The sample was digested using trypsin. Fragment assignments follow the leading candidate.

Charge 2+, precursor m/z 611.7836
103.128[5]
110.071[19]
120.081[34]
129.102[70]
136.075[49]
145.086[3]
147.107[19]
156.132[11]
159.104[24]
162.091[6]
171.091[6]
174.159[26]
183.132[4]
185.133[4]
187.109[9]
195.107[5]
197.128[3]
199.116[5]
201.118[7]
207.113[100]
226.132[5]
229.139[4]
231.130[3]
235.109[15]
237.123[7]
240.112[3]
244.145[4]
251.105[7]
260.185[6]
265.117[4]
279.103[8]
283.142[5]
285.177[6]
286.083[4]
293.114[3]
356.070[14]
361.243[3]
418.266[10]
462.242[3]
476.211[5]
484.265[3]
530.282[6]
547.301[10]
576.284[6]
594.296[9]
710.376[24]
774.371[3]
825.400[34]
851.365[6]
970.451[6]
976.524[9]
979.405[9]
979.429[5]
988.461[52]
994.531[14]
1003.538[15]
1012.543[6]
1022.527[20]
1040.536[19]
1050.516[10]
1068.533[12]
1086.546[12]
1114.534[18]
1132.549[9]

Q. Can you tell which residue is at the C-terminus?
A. K = lysine.

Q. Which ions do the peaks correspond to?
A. 120.081 [imm(F)]; 129.102 [y1-H2O]; 136.075 [imm(Y)]; 207.113 [a2]; 235.109 [b2]; 265.117 [internal-YE-CO]; 293.114 [internal-YE]; 361.243 [y3]; 418.266 [y4]; 530.282 [y5-NH3]; 547.301 [y5]; 710.376 [y6]; 825.400 [y7]; 970.451 [y8-H2O]; 988.461 [y8]

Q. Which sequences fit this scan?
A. SFYDYEGTLK [0.99]

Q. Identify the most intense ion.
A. What appears at m/z 207.113 is a2, namely the first 2 residues (SF), charge 1+, minus CO.

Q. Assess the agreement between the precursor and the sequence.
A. Calculated m/z: 611.7850; error: -2.2 ppm.

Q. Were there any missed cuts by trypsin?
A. The peptide contains none.